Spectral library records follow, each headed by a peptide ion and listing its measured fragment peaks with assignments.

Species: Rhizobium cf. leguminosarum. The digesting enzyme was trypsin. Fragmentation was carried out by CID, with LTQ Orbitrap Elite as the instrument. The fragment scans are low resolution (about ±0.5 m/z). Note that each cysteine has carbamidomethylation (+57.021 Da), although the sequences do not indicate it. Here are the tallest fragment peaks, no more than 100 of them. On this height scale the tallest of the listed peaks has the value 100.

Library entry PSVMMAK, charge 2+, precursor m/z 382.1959
579.2; 100 (y(5)) | 373.1; 91 (parent-H2O^2) | 666.3; 86 (y(6)) | 621.2; 80
372.7; 67 | 184.9; 39 (b(2)) | 546.2; 35 (b(5)) | 480.1; 32 (y(4))
667.3; 30 (y(6) 13C) | 580.2; 27 (y(5) 13C) | 550.2; 27 | 447.2; 26
365.0; 24 | 142.8; 23 | 594.2; 22 | 364.0; 20
156.9; 19 | 446.2; 19 | 442.0; 18 | 322.0; 17
266.0; 16 (b(3)-H2O) | 374.0; 15 | 311.0; 15 | 339.0; 14
622.1; 14 | 372.0; 13 | 676.2; 13 | 577.2; 13
346.5; 13 | 350.0; 12 | 549.2; 12 | 354.0; 11
349.0; 11 (y(3)) | 545.3; 11 | 128.8; 11 | 547.2; 10 (b(5) 13C)
218.0; 10 (y(2)) | 146.9; 10 (y(1)) | 337.1; 10 | 617.2; 9 (b(6))
648.2; 9 (y(6)-H2O) | 166.9; 9 | 576.2; 9 | 364.5; 9
578.2; 8 | 284.0; 8 | 213.9; 8 | 435.1; 8
129.8; 8 | 486.2; 8 | 338.1; 7 | 297.9; 7
216.9; 7 | 299.0; 7 | 400.1; 7 | 599.2; 7 (b(6)-H2O)
481.0; 7 (y(4) 13C) | 185.9; 6 | 347.0; 6 | 363.1; 6
466.1; 6 | 635.2; 6 | 114.7; 6 | 187.0; 6
387.2; 6 | 366.8; 6 | 329.0; 6 | 157.9; 6
589.2; 5 | 321.0; 5 | 561.2; 5 | 175.0; 5
513.2; 5 | 506.2; 5 | 551.1; 5 | 168.9; 5
618.1; 5 (b(6) 13C) | 269.0; 5 | 562.3; 5 | 415.2; 5 (b(4))
267.0; 5 | 677.2; 4 | 370.3; 4 | 303.0; 4
462.2; 4 | 232.0; 4 | 345.0; 4 | 692.3; 4
283.0; 4 | 448.3; 4 | 349.5; 4 | 393.1; 4
199.9; 4 | 158.9; 4 | 458.2; 4 | 592.2; 4
224.0; 4 | 351.5; 4 | 541.2; 4 | 375.8; 4
Assignment confidence: 0.99

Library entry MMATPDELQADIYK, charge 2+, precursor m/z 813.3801
1191.4; 100 (y(10)) | 947.3; 48 | 1192.4; 36 (y(10) 13C) | 761.2; 27
948.3; 22 | 804.3; 21 (parent-H2O^2) | 678.2; 20 | 673.3; 16 (y(12)-H2O^2)
633.2; 15 | 1363.6; 15 (y(12)) | 596.2; 14 (y(10)^2) | 435.0; 13 (b(4))
646.7; 13 (y(11)^2) | 795.1; 12 | 1292.5; 12 (y(11)) | 762.2; 11
1046.4; 11 | 864.3; 11 | 778.1; 11 | 673.7; 9
679.2; 9 | 992.4; 8 | 1256.5; 7 | 262.8; 7
1047.4; 7 | 596.5; 7 | 949.2; 7 | 333.9; 6 (b(3))
417.0; 6 (b(4)-H2O) | 795.9; 6 | 1364.5; 6 (y(12) 13C) | 737.3; 6 (y(6))
704.2; 6 | 682.2; 5 (y(12)^2) | 369.0; 5 | 1293.5; 5 (y(11) 13C)
763.2; 5 | 310.0; 5 (y(2)) | 628.7; 5 | 634.1; 5
865.3; 5 | 609.1; 5 (y(5)) | 713.3; 4 | 1257.5; 4
629.2; 4 (b(6)-H2O) | 579.1; 4 | 993.3; 4 | 574.1; 4
650.2; 4 | 803.8; 4 | 871.2; 4 (b(8)-H2O) | 1094.4; 3 (y(9))
850.3; 3 (y(7)) | 777.2; 3 | 468.2; 3 | 979.4; 3 (y(8))
1048.2; 3 | 738.6; 3 | 351.0; 3 | 1269.4; 3
747.7; 3 (y(13)^2) | 1316.4; 3 (b(12)) | 739.7; 3 | 538.2; 3 (y(4))
776.4; 3 | 1121.4; 3 | 1345.6; 3 (y(12)-H2O) | 1251.4; 3
1268.4; 3 | 1122.4; 2 | 776.1; 2 (b(7)) | 1298.5; 2 (b(12)-H2O)
851.3; 2 | 423.0; 2 (y(3)) | 1185.4; 2 (b(11)-H2O) | 285.9; 2
923.2; 2 | 748.2; 2 | 406.9; 2 (a(4)) | 561.1; 2
1479.5; 2 (b(13)) | 626.6; 2 | 675.1; 2 | 1007.4; 2
1006.3; 2 | 234.7; 2 | 635.2; 2 | 1317.4; 2 (b(12) 13C)
724.1; 2 | 1203.4; 2 (b(11)) | 496.1; 2 | 353.0; 2
1174.4; 2 (y(10)-NH3) | 1017.2; 2 (b(9)) | 786.8; 2 | 578.6; 2
980.3; 2 (y(8) 13C) | 405.0; 2 | 682.8; 2 | 692.6; 2
Assignment confidence: 0.99

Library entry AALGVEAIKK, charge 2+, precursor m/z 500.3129
429.2; 100 (y(8)^2) | 744.4; 46 (y(7)) | 429.6; 37 | 588.2; 26 (y(5))
745.3; 21 (y(7) 13C) | 857.4; 18 (y(8)) | 491.3; 17 (parent-H2O^2) | 753.2; 16
464.7; 14 (y(9)^2) | 764.3; 14 | 687.3; 10 (y(6)) | 465.0; 10
754.2; 9 | 459.2; 9 (y(4)) | 384.1; 8 (a(5)) | 589.3; 7 (y(5) 13C)
372.6; 7 (y(7)^2) | 313.0; 7 (b(4)) | 612.2; 7 (b(7)) | 483.0; 7
785.3; 6 | 210.8; 6 | 725.2; 6 (b(8)) | 858.5; 6 (y(8) 13C)
434.1; 5 | 482.1; 5 | 373.0; 5 | 275.0; 5 (y(2))
726.4; 5 | 169.8; 4 | 245.9; 4 | 755.2; 4
688.3; 4 (y(6) 13C) | 581.1; 4 | 255.9; 3 | 570.3; 3 (y(5)-H2O)
412.1; 3 (b(5)) | 236.9; 3 | 442.9; 3 | 784.3; 3
490.6; 3 | 853.4; 3 (b(9)) | 186.9; 3 | 388.2; 3 (y(3))
460.2; 3 (y(4) 13C) | 584.2; 2 (a(7)) | 583.0; 2 | 269.8; 2
786.3; 2 | 420.1; 2 | 217.8; 2 | 449.7; 2
418.4; 2 | 407.1; 2 | 241.9; 2 | 399.3; 2
385.0; 2 | 432.2; 2 | 142.8; 2 | 863.4; 2
413.0; 2 | 871.5; 2 | 669.4; 2 | 341.0; 2
696.2; 2 | 565.0; 2 | 174.9; 2 | 298.9; 2
170.7; 2 | 418.0; 2 | 215.9; 2 | 582.3; 2
344.0; 2 | 314.1; 2 | 212.9; 2 | 657.3; 1
813.3; 1 | 199.9; 1 | 399.9; 1 | 256.9; 1
326.0; 1 | 470.0; 1 | 656.2; 1 | 442.2; 1
474.1; 1 | 548.0; 1 | 680.1; 1 | 743.1; 1
595.6; 1 | 285.8; 1 | 214.9; 1 | 519.0; 1
711.3; 1 | 928.3; 1 | 613.3; 1 (b(7) 13C) | 367.1; 1
481.2; 1 | 393.1; 1 | 541.2; 1 | 693.3; 1
Assignment confidence: 0.99